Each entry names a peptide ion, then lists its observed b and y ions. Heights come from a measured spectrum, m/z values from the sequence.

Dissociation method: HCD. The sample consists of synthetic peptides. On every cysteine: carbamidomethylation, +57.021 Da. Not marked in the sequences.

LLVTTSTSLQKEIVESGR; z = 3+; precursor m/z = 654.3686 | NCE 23
175.1190/0.004 y1+
227.1754/0.426 b2+
232.1404/0.006 y2+
274.1454/0.006 y5++
319.1725/0.017 y3+
326.2438/0.086 b3+
427.2915/0.028 b4+
448.2150/0.042 y4+
459.2562/0.005 y8++
528.3392/0.012 b5+
547.2834/0.084 y5+
579.8275/0.007 y10++
623.3435/0.023 y11++
651.3692/0.059 b12++
660.3675/0.017 y6+
673.8674/0.042 y12++
707.9112/0.020 b13++
717.3834/0.111 y13++
767.9072/0.208 y14++
789.4101/0.015 y7+
818.4310/0.627 y15++
867.9653/1.000 y16++
924.5073/0.062 y17++
1045.5636/0.006 y9+
1301.7311/0.014 b12+

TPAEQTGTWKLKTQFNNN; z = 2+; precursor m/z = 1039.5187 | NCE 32
199.1077/0.827 b2+
247.1037/0.416 y2+
270.1448/1.000 b3+
361.1466/0.339 y3+
508.2150/0.388 y4+
527.2460/0.924 b5+
628.2937/0.360 b6+
636.2736/0.258 y5+
685.3151/0.238 b7+
737.3213/0.329 y6+
786.3629/0.239 b8+
865.4163/0.697 y7+
972.4421/0.270 b9+
973.4919/0.259 b17++
978.5003/0.313 y8+
1100.5371/0.317 b10+
1106.5953/0.546 y9+
1213.6212/0.568 b11+
1292.6746/0.246 y10+
1341.7162/0.293 b12+
1393.7223/0.321 y11+
1450.7438/0.323 y12+
1551.7914/0.497 y13+

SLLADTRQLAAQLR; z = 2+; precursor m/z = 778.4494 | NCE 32
175.1190/0.124 y1+
201.1234/0.107 b2+
288.2030/0.023 y2+
314.2074/0.066 b3+
385.2445/0.011 b4+
416.2616/0.015 y3+
443.2431/0.005 b8++
478.2934/0.018 y8++
487.2987/0.031 y4+
499.7851/0.008 b9++
500.2715/0.009 b5+
528.8173/1.000 y9++
535.3036/0.016 b10++
558.3358/0.057 y5+
570.8222/0.005 b11++
586.3307/0.032 y10++
601.3192/0.005 b6+
621.8493/0.016 y11++
671.4199/0.041 y6+
678.3913/0.021 y12++
691.3936/0.005 b13++
757.4203/0.058 b7+
799.4785/0.078 y7+
885.4789/0.017 b8+
998.5629/0.024 b9+
1056.6272/0.003 y9+
1069.6000/0.031 b10+
1140.6372/0.043 b11+
1171.6542/0.007 y10+
1268.6957/0.040 b12+
1381.7798/0.047 b13+

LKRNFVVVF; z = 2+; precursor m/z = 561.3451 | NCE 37
166.0863/1.000 y1+
265.1547/0.263 y2+
330.2030/0.064 b5++
379.7372/0.519 b6++
398.2874/0.068 b3+
429.2714/0.204 b7++
512.3303/0.045 b4+
659.3987/0.264 b5+
758.4672/0.838 b6+
857.5356/0.847 b7+
956.6040/0.101 b8+

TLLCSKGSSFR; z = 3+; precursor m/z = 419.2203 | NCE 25
175.1190/0.015 y1+
215.1390/0.114 b2+
322.1874/0.004 y2+
328.2231/0.005 b3+
341.1876/0.009 y6++
384.7036/0.029 y7++
409.2194/0.008 y3+
464.7189/0.290 y8++
496.2514/0.013 y4+
521.2609/1.000 y9++
553.2729/0.105 y5+
577.8030/0.141 y10++
681.3679/0.029 y6+
768.3999/0.121 y7+
928.4305/0.018 y8+

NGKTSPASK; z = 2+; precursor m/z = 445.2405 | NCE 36
147.1128/0.641 y1+
172.0717/0.093 b2+
234.1448/0.566 y2+
300.1666/0.092 b3+
305.1819/0.058 y3+
359.7083/0.126 y7++
388.2191/0.262 y8++
401.2143/0.049 b4+
402.2347/0.946 y4+
488.2463/0.149 b5+
489.2667/0.461 y5+
590.3144/1.000 y6+
656.3362/0.046 b7+
718.4094/0.132 y7+
775.4308/0.173 y8+

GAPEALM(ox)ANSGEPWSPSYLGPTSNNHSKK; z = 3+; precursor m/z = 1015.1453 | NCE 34
129.0659/0.034 b2+
147.1128/0.053 y1+
226.1186/0.087 b3+
275.2078/0.075 y2+
355.1612/0.107 b4+
362.2398/0.151 y3+
426.1983/0.200 b5+
499.2987/0.126 y4+
506.7621/0.162 y9++
535.2729/0.270 y10++
539.2824/0.137 b6+
591.8149/0.094 y11++
613.3416/0.088 y5+
673.3466/0.091 y12++
686.3178/0.081 b7+
716.8626/0.039 y13++
727.3846/0.074 y6+
757.3549/0.092 b8+
765.3890/0.328 y14++
808.9050/0.187 y15++
814.4166/0.157 y7+
915.4643/0.077 y8+
950.4710/0.270 y17++
1012.5170/0.416 y9+
1014.9923/0.047 y18++
1069.5385/1.000 y10+
1087.0190/0.040 y20++
1144.0405/0.029 y21++
1144.4939/0.105 b12+
1179.5591/0.069 y22++
1182.6226/0.355 y11+
1345.6859/0.127 y12+
1432.7179/0.094 y13+
1529.7706/0.484 y14+
1616.8027/0.147 y15+
1899.9348/0.054 y17+

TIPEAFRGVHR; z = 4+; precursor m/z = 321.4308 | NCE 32
156.5926/0.013 y2++
175.1190/0.723 y1+
215.1390/0.077 b2+
312.1779/0.092 y2+
312.6881/0.055 y5++
356.8614/0.043 y9+++
386.2223/0.071 y6++
411.2463/0.024 y3+
421.7408/0.560 y7++
468.2677/0.213 y4+
486.2621/1.000 y8++
486.2691/1.000 b9++
534.7885/0.039 y9++
659.3399/0.017 b6+

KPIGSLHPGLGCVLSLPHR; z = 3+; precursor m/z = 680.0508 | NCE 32
175.1190/0.406 y1+
205.1190/0.028 y3++
226.1550/0.186 b2+
242.1499/0.028 b5++
312.1779/0.032 y2+
339.2391/0.097 b3+
361.7190/0.027 y6++
367.2214/0.143 b7++
409.2306/0.691 y3+
444.2585/0.237 b9++
483.2926/0.027 b5+
491.2686/0.033 y8++
500.8005/0.115 b10++
522.3147/0.180 y4+
529.3113/0.120 b11++
576.3214/0.027 y10++
596.3766/0.152 b6+
609.3467/0.859 y5+
653.3585/1.000 y12++
658.8608/0.177 b13++
715.4028/0.222 b14++
721.8879/0.152 y13++
722.4308/0.832 y6+
733.4355/0.777 b7+
758.9189/0.031 b15++
778.4299/0.035 y14++
815.4609/0.031 b16++
821.4992/0.348 y7+
821.9459/0.035 y15++
850.4567/0.382 y16++
887.5098/0.023 b9+
906.9987/0.314 y17++
955.5251/0.818 y18++
981.5298/0.190 y8+
1000.5938/0.028 b10+
1038.5513/0.548 y9+
1151.6354/0.123 y10+
1208.6569/0.211 y11+
1217.6460/0.023 b12+
1305.7096/0.791 y12+
1442.7686/0.044 y13+